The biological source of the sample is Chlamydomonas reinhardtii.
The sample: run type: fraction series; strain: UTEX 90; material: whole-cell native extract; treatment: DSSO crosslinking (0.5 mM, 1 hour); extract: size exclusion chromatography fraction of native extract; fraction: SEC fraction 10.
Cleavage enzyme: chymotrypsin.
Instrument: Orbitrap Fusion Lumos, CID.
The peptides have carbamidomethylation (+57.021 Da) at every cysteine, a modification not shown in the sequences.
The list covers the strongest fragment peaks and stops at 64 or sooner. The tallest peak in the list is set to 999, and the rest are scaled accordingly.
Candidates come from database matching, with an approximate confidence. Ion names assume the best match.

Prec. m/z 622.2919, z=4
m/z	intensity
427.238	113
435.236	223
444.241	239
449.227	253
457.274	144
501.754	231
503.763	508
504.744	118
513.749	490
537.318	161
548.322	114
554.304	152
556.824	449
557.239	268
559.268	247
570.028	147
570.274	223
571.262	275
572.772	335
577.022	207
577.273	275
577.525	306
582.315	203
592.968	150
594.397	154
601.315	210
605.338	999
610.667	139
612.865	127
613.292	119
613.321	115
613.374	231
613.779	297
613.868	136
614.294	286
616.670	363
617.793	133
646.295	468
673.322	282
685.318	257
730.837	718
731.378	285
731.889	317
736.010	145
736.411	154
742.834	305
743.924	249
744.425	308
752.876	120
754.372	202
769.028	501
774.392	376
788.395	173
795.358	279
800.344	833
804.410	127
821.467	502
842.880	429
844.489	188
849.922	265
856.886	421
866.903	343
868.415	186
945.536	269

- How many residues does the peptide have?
  20 residues long.

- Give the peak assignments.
  b7-H2O 2+ 435.236 | b7 2+ 444.241 | y7 2+ 449.227 | b8 2+ 501.754 | y8-H2O 2+ 504.744 | y8 2+ 513.749 | b9 2+ 559.268 | y9 2+ 571.262 | y15 3+ 614.294 | precursor-H2O 4+ 617.793 | b5 646.295 | b11 2+ 673.322 | y11 2+ 685.318 | b12 2+ 730.837 | b18 3+ 736.010 | y12 2+ 742.834 | b19 3+ 769.028 | b6 774.392 | b13 2+ 795.358 | y13 2+ 800.344 | y14 2+ 856.886

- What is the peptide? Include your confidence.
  {"RCLTDKIDDIDDEACKKEVY": "confident, 99%"}

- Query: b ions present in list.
  b5, b6, b7, b8, b9, b11, b12, b13, b18 and b19.

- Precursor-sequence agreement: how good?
  Taking 622.2939 as the calculated m/z, the error equals -3.2 ppm.

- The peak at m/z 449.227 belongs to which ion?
  The ion y7 2+ gives the peak at m/z 449.227; it corresponds to the last 7 residues (ACKKEVY), charge 2+.